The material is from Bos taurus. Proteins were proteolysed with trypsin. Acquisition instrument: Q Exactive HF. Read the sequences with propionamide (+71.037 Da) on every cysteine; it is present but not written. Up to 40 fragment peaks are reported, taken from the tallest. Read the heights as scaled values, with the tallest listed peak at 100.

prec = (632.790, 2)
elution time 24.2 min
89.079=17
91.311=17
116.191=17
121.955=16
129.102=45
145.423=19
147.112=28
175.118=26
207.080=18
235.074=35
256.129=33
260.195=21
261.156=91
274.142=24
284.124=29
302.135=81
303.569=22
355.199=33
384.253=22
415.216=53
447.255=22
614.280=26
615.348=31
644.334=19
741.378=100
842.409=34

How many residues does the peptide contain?
Length: 12 residues.

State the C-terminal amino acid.
Lysine, written K.

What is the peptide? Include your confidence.
M[Oxidation]SSTTPPGDDIK (confidence 99%)

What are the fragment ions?
147.11  y1 +K
260.20  y2 +I
644.33  y6
741.38  y7 +P
842.41  y8 +T
235.07  b2 +M[Oxidation]S
129.10  y1-18
207.08  a2

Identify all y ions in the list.
y1, y2, y6, y7 and y8.